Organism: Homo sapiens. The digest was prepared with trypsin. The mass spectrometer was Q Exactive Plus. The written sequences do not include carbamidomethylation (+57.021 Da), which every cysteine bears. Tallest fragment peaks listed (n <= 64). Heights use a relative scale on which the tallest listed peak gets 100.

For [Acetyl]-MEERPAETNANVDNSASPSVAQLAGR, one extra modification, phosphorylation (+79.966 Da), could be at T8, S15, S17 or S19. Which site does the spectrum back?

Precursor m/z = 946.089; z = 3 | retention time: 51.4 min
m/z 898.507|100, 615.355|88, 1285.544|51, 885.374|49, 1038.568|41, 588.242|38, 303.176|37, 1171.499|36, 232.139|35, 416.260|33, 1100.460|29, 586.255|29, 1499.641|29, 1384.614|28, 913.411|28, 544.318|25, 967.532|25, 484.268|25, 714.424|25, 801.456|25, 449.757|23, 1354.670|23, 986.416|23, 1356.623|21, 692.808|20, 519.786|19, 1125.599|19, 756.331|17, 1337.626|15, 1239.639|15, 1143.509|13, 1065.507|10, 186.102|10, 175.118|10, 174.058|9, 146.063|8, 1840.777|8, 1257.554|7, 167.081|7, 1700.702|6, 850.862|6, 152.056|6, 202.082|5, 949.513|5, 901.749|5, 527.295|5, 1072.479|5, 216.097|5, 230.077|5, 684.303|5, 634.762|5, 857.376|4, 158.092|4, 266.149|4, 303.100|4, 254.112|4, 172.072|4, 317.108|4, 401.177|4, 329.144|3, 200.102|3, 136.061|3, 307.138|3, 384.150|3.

Ion(s) b15^2 at 850.862, y10 at 1065.507 and b15 at 1700.702: match for S17, no match for S15. Ion evidence (y9^2 at 449.757, y8 at 801.456 and y9 at 898.507) fits S17, not S19. b9 at 1100.460, b10 at 1171.499 and b11 at 1285.544 can be explained by S17 but not by T8. The site is S17: [Acetyl]-MEERPAETNANVDNSAS[Phospho]PSVAQLAGR.

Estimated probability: 0.99
What each peak is:
898.507 y9
615.355 y6
1285.544 b11
885.374 b7
1038.568 y11-H3PO4
588.242 b4
303.176 y3
1171.499 b10
232.139 y2
416.260 y4
1100.460 b9
586.255 b10^2
1499.641 b13
1384.614 b12
544.318 y5
967.532 y10-H3PO4
484.268 y10-H3PO4^2
714.424 y7
801.456 y8
449.757 y9^2
1354.670 y14-H3PO4
986.416 b8
1356.623 a12
692.808 b12^2
519.786 y11-H3PO4^2
1125.599 y12-H3PO4
756.331 b6
1337.626 y13
1239.639 y13-H3PO4
1143.509 a10
1065.507 y10
175.118 y1
174.058 b1
146.063 a1
1840.777 b17-H3PO4
1257.554 a11
1700.702 b15
850.862 b15^2
202.082 internal NS
527.295 y5-NH3
216.097 internal TN
230.077 internal DN
634.762 b11-NH3^2
857.376 a7
158.092 y1-NH3
303.100 b2
317.108 internal DNS
401.177 internal TNAN
329.144 internal NVD
200.102 internal AQ